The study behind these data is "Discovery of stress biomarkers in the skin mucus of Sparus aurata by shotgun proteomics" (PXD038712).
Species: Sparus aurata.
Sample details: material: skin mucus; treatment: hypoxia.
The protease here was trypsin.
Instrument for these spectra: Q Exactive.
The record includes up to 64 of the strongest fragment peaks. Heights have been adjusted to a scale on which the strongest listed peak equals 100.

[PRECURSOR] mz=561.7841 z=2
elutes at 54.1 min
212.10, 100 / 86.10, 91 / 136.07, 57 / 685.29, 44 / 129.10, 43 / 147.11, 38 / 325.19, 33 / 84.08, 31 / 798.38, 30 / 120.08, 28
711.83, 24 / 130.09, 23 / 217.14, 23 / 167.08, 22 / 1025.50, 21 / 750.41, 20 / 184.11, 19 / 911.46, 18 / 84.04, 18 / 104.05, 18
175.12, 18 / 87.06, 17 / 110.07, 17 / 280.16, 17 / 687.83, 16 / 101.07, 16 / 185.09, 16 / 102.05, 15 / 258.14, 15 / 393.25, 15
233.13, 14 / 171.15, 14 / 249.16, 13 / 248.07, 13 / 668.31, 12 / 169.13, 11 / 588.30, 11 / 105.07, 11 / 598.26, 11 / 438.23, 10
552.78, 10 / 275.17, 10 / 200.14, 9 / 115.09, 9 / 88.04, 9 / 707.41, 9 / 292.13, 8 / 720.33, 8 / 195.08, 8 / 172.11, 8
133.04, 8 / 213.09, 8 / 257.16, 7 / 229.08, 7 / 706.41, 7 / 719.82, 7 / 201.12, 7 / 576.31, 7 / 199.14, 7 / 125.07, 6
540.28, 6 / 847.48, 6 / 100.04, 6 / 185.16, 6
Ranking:
- PNLLSC[Carbamidomethyl]YQK (99%)
Mods: carbamidomethylation on C6
Elemental formula: C49H79N13O15S
Calculated monoisotopic mass: 1121.5539 Da
Mass error: -0.3 ppm
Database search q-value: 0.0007
Stretches of unproven order: none
Peak identities:
212.10, 100 "b2" / 86.10, 91 "L/I immonium" / 136.07, 57 "Y immonium" / 685.29, 44 "y5" / 129.10, 43 "y1-18" / 147.11, 38 "y1" / 325.19, 33 "b3" / 84.08, 31 "K-17 immonium" / 798.38, 30 "y6" / 120.08, 28 "none"
711.83, 24 "none" / 130.09, 23 "y1-17" / 217.14, 23 "none" / 167.08, 22 "none" / 1025.50, 21 "y8" / 750.41, 20 "none" / 184.11, 19 "a2" / 911.46, 18 "y7" / 84.04, 18 "Q-17 immonium" / 104.05, 18 "none"
175.12, 18 "none" / 87.06, 17 "N immonium" / 110.07, 17 "none" / 280.16, 17 "none" / 687.83, 16 "none" / 101.07, 16 "Q immonium" / 185.09, 16 "none" / 102.05, 15 "none" / 258.14, 15 "y2-17" / 393.25, 15 "none"
233.13, 14 "none" / 171.15, 14 "none" / 249.16, 13 "none" / 248.07, 13 "int(SC[Carbamidomethyl])" / 668.31, 12 "none" / 169.13, 11 "none" / 588.30, 11 "none" / 105.07, 11 "none" / 598.26, 11 "y4" / 438.23, 10 "y3"
552.78, 10 "precursor-18^2+" / 275.17, 10 "y2" / 200.14, 9 "none" / 115.09, 9 "none" / 88.04, 9 "none" / 707.41, 9 "none" / 292.13, 8 "int(YQ)" / 720.33, 8 "none" / 195.08, 8 "b2-17" / 172.11, 8 "none"
133.04, 8 "C(cam) immonium" / 213.09, 8 "none" / 257.16, 7 "y2-18" / 229.08, 7 "none" / 706.41, 7 "none" / 719.82, 7 "none" / 201.12, 7 "int(LS)" / 576.31, 7 "none" / 199.14, 7 "none" / 125.07, 6 "none"
540.28, 6 "none" / 847.48, 6 "none" / 100.04, 6 "none" / 185.16, 6 "none"